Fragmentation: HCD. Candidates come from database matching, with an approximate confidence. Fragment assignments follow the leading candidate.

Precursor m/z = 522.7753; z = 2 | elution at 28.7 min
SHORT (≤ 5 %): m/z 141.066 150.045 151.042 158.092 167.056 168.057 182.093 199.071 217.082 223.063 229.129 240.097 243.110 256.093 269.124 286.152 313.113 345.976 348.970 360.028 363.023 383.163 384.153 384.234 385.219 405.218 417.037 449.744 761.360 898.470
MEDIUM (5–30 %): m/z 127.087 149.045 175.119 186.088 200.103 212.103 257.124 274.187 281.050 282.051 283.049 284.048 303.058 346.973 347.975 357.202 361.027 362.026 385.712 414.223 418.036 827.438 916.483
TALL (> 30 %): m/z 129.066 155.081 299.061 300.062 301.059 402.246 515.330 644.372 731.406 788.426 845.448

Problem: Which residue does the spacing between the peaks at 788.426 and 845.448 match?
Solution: The gap amounts to 57.022; the matching residue is glycine (G) at residue mass 57.021.

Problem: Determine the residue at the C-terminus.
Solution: That is arginine (R).

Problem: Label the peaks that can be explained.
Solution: 129.066 -> b2; 158.092 -> y1-NH3; 175.119 -> y1; 182.093 -> b3-H2O; 186.088 -> int AGG; 199.071 -> int SE-H2O; 200.103 -> b3; 217.082 -> int SE; 229.129 -> a4; 257.124 -> b4; 274.187 -> y2; 357.202 -> y6-H2O++; 383.163 -> b6-H2O; 384.234 -> y3-H2O; 385.219 -> y3-NH3; 385.712 -> y7-H2O++; 402.246 -> y3; 414.223 -> y8-H2O++; 449.744 -> y9-H2O++; 515.330 -> y4; 644.372 -> y5; 731.406 -> y6; 788.426 -> y7; 827.438 -> y8-H2O; 845.448 -> y8; 898.470 -> y9-H2O; 916.483 -> y9

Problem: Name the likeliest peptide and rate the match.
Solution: {"GAAGGSEIQVR": "confident, 99%"}